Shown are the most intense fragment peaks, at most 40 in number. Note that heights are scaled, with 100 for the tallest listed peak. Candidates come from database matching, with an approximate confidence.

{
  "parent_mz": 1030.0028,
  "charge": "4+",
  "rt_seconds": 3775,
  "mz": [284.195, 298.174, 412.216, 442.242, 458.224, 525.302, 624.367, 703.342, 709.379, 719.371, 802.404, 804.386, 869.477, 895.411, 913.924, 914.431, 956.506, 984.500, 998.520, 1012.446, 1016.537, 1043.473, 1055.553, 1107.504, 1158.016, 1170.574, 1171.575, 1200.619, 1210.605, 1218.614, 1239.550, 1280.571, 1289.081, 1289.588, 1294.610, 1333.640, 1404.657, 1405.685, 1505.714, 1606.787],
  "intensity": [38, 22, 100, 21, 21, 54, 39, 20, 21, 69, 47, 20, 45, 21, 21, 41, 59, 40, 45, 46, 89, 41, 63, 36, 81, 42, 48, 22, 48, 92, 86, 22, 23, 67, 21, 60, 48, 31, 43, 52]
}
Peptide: YSAQLGVTPVPSLNLVYTEEEGYTTADYADEKGLH[Carbamidomethyl]TK
ID confidence: very low, 35%
Lower-ranked matches: none
Neutral mass: 4115.982 Da
Identified fragments: 442.242 -> y3+, 869.477 -> y7+, 984.500 -> y8+, 1055.553 -> y9+, 1218.614 -> y10+, 1333.640 -> y11+, 1404.657 -> y12+, 1505.714 -> y13+, 1606.787 -> y14+, 913.924 -> y16++, 1107.504 -> y19++, 1158.016 -> y20++, 1239.550 -> y21++, 1289.081 -> y22++, 719.371 -> b7+, 1016.537 -> b10+, 1200.619 -> b12+, 1280.571 -> y22-NH3++, 802.404 -> b8-H2O+, 998.520 -> b10-H2O+, 298.174 -> int VTP, 412.216 -> int PSLN, 525.302 -> int PSLNL, 624.367 -> int PSLNLV, 914.431 -> y16++ M+1, 1289.588 -> y22++ M+1

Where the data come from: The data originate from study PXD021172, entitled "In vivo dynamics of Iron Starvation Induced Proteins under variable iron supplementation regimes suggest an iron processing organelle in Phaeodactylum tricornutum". The sample analysed here came from Phaeodactylum tricornutum. Enzyme used for proteolysis: trypsin. These spectra were measured on Q Exactive Plus.